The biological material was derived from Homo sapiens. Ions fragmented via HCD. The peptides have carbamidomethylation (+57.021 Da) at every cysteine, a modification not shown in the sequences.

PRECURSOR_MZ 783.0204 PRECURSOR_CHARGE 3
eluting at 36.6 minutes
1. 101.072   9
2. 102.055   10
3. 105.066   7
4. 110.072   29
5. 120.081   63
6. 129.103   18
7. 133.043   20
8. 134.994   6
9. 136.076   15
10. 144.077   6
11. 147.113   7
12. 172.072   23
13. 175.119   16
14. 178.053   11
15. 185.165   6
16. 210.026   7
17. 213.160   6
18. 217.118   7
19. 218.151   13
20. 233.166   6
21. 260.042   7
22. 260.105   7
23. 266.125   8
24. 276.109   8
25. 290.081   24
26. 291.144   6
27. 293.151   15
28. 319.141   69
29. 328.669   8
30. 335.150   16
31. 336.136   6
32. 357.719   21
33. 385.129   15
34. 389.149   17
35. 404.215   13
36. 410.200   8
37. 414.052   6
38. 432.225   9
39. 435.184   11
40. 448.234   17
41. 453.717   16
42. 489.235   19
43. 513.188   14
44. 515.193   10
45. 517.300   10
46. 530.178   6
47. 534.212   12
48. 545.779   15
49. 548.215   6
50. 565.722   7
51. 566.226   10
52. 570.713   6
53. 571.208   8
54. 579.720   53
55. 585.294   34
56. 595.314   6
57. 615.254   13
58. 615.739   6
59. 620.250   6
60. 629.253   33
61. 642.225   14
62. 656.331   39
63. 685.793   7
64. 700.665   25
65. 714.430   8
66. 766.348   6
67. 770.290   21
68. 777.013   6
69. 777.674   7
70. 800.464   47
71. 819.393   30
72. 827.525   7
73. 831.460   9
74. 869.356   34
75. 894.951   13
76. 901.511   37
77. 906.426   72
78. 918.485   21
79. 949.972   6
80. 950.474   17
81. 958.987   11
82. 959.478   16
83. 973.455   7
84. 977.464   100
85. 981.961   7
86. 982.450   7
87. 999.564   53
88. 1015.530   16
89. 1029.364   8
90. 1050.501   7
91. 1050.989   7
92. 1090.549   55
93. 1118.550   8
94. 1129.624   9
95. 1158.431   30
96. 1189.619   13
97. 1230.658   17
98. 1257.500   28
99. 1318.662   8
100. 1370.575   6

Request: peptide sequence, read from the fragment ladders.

The precursor appears at m/z 783.0204 with charge 3+; its neutral mass is 2346.039 Da.

The y series goes from the C-terminus, and its starting value is water plus a proton (19.018):
y1 175.119: +156.101 = R
y2 335.150: +160.031 = C(+57.02)
y3 448.234: +113.084 = L/I
y4 585.294: +137.060 = H
y5 656.331: +71.037 = A
y6 819.393: +163.062 = Y
y7 906.426: +87.033 = S
y8 977.464: +71.038 = A
y9 1090.549: +113.085 = L/I
y10 1189.619: +99.070 = V
y11 1318.662: +129.043 = E
Last y ion to MH+: 1028.38 = a gap, not read here

b series, read from the N-terminus, beginning at a proton (1.007):
b 385.129: +384.122 = a gap, not read here
b 513.188: +128.059 = Q
b 642.225: +129.037 = E
b 770.290: +128.065 = Q
b 869.356: +99.066 = V
b 1158.431: +289.075 = a gap, perhaps C(+57.02) + E
b 1257.500: +99.069 = V
b 1370.575: +113.075 = L/I

Joining the ladders at b 869.356 and y 1318.662: 160.04 = C(+57.02)

Reading, N- to C-terminus: <384.122>QEQVCEVLASYAHLCR (unresolved stretches are given as masses). Each L may be isoleucine.

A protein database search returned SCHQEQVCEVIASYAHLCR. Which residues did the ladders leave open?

384.122 Da is SC[+57.0215]H, whose residues add up to 384.122.
The peptide's calculated mass is 2346.030 Da.

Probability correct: 0.99
Peak labels: 977.46 (y8); 906.43 (y7); 1090.55 (y9); 579.72 (b9++); 656.33 (y5); 585.29 (y4); 869.36 (b7); 629.25 (b10++); 819.39 (y6); 1158.43 (b9); 110.07 (imm H); 1257.50 (b10); 700.67 (y17+++); 290.08 (int. CE); 770.29 (b6); 133.04 (imm C(cam)); 489.24 (y8++); 448.23 (y3); 389.15 (int. VCE); 335.15 (y2); 453.72 (y7++); 175.12 (y1); 385.13 (b3); 293.15 (y4++); 136.08 (imm Y); 545.78 (y9++); 513.19 (b4); 642.23 (b5); 1189.62 (y10); 435.18 (b7++); 102.06 (imm E); 101.07 (imm Q); 410.20 (y6++); 328.67 (y5++); 266.13 (int. HQ); 1318.66 (y11); 571.21 (b9-NH3++); 1050.50 (y17++); 685.79 (b11++); 981.96 (y16++); 973.46 (y16-NH3++); 260.11 (int. VC); 185.17 (int. VI-CO); 570.71 (b9-H2O++); 1370.58 (b11); 213.16 (int. VI); 620.25 (b10-H2O++); 777.01 (p-H2O+++); 595.31 (y10++)